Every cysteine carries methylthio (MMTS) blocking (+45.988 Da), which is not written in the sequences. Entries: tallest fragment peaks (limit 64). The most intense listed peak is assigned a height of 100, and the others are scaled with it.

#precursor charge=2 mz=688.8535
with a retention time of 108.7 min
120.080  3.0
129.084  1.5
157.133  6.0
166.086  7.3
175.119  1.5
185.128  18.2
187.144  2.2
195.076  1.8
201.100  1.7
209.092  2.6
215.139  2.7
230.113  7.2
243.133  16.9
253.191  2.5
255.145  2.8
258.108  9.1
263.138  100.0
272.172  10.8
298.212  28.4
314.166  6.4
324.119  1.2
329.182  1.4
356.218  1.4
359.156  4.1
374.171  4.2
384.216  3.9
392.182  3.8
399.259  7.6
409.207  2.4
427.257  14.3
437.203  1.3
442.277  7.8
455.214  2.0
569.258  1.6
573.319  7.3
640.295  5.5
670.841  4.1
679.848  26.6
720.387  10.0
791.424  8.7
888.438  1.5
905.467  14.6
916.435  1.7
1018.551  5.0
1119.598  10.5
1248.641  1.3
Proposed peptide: QETLNAFMGLPR
Conf.: 99%
Alternative assignments: nothing close
Modified residues: none; Mass error: +0.5 ppm; Bonds covered: 10 of 11; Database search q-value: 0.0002; From protein: Fumarylacetoacetase (HPBE_LOCUS13719, A0A3P8DN73); Precursor neutral mass: 1375.692 Da
Identified fragments:
120.080  3.0 [immonium F]
129.084  1.5 [n/a]
157.133  6.0 [n/a]
166.086  7.3 [n/a]
175.119  1.5 [y1]
185.128  18.2 [n/a]
187.144  2.2 [n/a]
195.076  1.8 [n/a]
201.100  1.7 [n/a]
209.092  2.6 [n/a]
215.139  2.7 [n/a]
230.113  7.2 [a2]
243.133  16.9 [n/a]
253.191  2.5 [n/a]
255.145  2.8 [y2-NH3]
258.108  9.1 [b2]
263.138  100.0 [n/a]
272.172  10.8 [y2]
298.212  28.4 [n/a]
314.166  6.4 [n/a]
324.119  1.2 [n/a]
329.182  1.4 [internal-TLN]
356.218  1.4 [n/a]
359.156  4.1 [b3]
374.171  4.2 [n/a]
384.216  3.9 [n/a]
392.182  3.8 [n/a]
399.259  7.6 [n/a]
409.207  2.4 [n/a]
427.257  14.3 [n/a]
437.203  1.3 [n/a]
442.277  7.8 [y4]
455.214  2.0 [b4-NH3]
569.258  1.6 [b5-NH3]
573.319  7.3 [y5]
640.295  5.5 [b6-NH3]
670.841  4.1 [n/a]
679.848  26.6 [p-H2O++]
720.387  10.0 [y6]
791.424  8.7 [y7]
888.438  1.5 [y8-NH3]
905.467  14.6 [y8]
916.435  1.7 [n/a]
1018.551  5.0 [y9]
1119.598  10.5 [y10]
1248.641  1.3 [y11]

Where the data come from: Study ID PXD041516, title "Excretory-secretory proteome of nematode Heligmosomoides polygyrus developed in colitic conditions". The sample analysed here came from Heligmosomoides polygyrus bakeri. Recorded for this sample: material: excretory-secretory products; time: L4 stage (6 days post infection). Digestion was done with trypsin. Instrument for these spectra: LTQ Orbitrap Elite.